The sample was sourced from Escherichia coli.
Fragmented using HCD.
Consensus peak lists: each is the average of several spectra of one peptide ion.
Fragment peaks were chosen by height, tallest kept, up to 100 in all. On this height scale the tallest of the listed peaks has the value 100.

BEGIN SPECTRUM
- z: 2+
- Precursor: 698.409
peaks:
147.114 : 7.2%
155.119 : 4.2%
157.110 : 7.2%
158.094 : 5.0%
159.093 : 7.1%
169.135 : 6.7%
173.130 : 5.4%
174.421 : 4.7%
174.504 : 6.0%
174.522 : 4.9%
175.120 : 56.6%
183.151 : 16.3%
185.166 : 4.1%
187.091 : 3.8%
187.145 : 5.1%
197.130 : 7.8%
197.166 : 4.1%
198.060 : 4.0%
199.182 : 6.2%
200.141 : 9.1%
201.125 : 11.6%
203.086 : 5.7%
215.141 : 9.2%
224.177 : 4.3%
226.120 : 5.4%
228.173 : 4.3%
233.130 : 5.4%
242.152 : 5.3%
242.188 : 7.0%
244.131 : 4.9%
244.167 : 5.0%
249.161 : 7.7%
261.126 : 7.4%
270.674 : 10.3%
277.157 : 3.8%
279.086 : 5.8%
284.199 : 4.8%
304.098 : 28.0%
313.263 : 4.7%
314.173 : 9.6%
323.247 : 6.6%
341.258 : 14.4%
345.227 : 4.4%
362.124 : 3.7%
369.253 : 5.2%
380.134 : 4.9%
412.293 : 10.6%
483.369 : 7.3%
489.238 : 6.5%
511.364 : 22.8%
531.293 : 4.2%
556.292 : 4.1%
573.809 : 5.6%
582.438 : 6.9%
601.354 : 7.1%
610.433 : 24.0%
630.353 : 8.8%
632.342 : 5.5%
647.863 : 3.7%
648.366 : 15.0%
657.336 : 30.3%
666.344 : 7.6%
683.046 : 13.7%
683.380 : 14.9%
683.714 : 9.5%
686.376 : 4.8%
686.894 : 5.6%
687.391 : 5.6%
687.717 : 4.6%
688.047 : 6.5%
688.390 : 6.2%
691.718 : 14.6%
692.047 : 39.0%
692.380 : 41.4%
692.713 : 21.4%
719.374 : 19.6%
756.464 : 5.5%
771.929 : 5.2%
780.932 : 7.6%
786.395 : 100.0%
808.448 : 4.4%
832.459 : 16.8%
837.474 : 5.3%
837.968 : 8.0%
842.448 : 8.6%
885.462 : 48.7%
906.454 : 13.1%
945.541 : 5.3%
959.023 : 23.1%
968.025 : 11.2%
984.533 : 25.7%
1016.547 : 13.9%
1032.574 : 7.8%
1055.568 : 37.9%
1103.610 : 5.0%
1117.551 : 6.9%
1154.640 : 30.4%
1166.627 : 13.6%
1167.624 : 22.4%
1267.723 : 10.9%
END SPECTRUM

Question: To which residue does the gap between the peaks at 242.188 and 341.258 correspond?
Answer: The observed gap, 99.070, agrees with the residue mass of valine (V), 99.068.

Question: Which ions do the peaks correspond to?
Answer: 175.120 = y1 +R; 786.395 = y7; 885.462 = y8 +V; 984.533 = y9 +V; 1055.568 = y10 +A; 1154.640 = y11 +V; 1267.723 = y12 +L; 242.188 = b2 +KL; 341.258 = b3 +V; 412.293 = b4 +A; 511.364 = b5 +V; 610.433 = b6 +V; 157.110 = y1-H2O; 158.094 = y1-NH3; 224.177 = b2-H2O; 323.247 = b3-H2O; 313.263 = a3; 483.369 = a5; 582.438 = a6; 284.199 = int. LVA; 369.253 = int. VAVV; 159.093 = immonium W

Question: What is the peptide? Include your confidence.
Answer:
  KLVAVVPSPSWGR (prob. 0.99)

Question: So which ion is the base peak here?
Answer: The ion observed at m/z 786.395 is y7. It represents the last 7 residues (PSPSWGR), charge 1+.

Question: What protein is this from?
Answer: Oligopeptidase A (prlC, P27298), residues 582 to 594.